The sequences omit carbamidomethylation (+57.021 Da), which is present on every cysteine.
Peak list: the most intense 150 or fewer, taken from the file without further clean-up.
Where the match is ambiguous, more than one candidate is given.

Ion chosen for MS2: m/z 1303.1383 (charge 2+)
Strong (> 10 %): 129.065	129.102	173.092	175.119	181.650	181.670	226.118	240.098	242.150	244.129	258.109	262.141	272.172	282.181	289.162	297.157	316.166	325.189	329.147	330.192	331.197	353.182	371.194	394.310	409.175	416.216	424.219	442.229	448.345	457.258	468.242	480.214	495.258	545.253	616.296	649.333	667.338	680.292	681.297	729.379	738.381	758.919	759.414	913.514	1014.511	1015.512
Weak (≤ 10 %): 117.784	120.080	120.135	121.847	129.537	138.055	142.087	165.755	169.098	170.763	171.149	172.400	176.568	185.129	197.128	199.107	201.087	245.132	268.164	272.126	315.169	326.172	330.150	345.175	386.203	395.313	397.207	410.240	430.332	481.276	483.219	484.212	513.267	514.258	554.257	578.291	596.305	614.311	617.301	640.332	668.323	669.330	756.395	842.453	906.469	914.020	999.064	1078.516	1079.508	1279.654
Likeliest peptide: EQIAATAAISAGDQSIGDLIAEAM[Oxidation]DK, 90%
Mods: oxidation on M24 | Formula: C108H181N29O43S | Calculated monoisotopic mass: 2604.2589 Da | Error: +1.2 ppm | Share of listed intensity explained: 42% | Taxon: Mycobacterium tuberculosis | Measured neutral mass: 2604.262 Da
What each peak is: 262.141 is y2, 409.175 is y3, 480.214 is y4, 680.292 is y6, 906.469 is y8, 1078.516 is y10, 258.109 is b2, 371.194 is b3, 442.229 is b4, 513.267 is b5, 614.311 is b6, 756.395 is b8, 129.102 is y1-H2O, 244.129 is y2-H2O, 345.175 is y3-CH4SO, 416.216 is y4-CH4SO, 616.296 is y6-CH4SO, 729.379 is y7-CH4SO, 1014.511 is y10-CH4SO, 240.098 is b2-H2O, 353.182 is b3-H2O, 424.219 is b4-H2O, 495.258 is b5-H2O, 596.305 is b6-H2O, 667.338 is b7-H2O, 668.323 is b7-NH3, 738.381 is b8-H2O, 272.126 is internal AEA, 315.169 is internal AATA, 386.203 is internal QSIG, 617.301 is y6-CH4SO M+1, 681.297 is y6 M+1, 1015.512 is y10-CH4SO M+1

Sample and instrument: Organism: Mycobacterium tuberculosis H37Rv. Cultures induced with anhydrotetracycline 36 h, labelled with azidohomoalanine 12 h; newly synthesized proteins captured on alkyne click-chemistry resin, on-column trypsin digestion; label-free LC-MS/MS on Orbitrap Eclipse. Digested with trypsin. The instrument used was Orbitrap Eclipse.